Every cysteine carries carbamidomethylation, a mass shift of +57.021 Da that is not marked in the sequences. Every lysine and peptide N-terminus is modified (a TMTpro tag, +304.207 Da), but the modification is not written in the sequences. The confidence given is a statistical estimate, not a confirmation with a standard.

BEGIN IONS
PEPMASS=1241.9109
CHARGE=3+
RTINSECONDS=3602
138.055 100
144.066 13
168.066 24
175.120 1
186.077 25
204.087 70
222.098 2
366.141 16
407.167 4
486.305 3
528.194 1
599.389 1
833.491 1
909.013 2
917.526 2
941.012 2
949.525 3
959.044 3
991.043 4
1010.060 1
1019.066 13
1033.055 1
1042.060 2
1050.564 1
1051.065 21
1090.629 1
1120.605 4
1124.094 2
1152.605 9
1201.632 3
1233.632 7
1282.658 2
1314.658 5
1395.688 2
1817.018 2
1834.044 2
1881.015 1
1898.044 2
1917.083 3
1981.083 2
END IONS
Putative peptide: M(+15.99)IENGSLSFLPTLR carrying about 1826 Da of N-glycan of unsettled composition, probability 0.90
Measured neutral mass: 3722.711 Da
Annotation:
mz,ion
175.120,y1 +R
486.305,y4 +PTL
599.389,y5 +L
833.491,y7 +SF
1090.629,y10 +GSL
138.055,HexNAc fragment
144.066,HexNAc fragment
168.066,HexNAc-2H2O
186.077,HexNAc-H2O
204.087,HexNAc
366.141,HexHexNAc
528.194,Hex2HexNAc
949.525,Y0²⁺
1051.065,Y1²⁺
1233.632,Y3²⁺
1314.658,Y4²⁺
1898.044,Y0

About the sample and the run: The sample was prepared from Homo sapiens. Glycoproteomic profiling of human aortic valve leaflets to study extracellular matrix and proteoglycan (hyalectan) remodeling in calcific aortic valve disease. Control valves from transplant donors were compared with noncalcified and calcified regions of diseased valves, multiplexed by TMTpro labelling with a pooled reference channel. Experimental condition: material: aortic valve leaflet; extract: guanidine HCl extract, glycopeptide enriched (HILIC-Z); multiplexed groups: control valve, noncalcified and calcified regions of diseased valve, pooled reference. The digestion used trypsin. The measurements used Orbitrap Ascend as the mass spectrometer and HCD for fragmentation.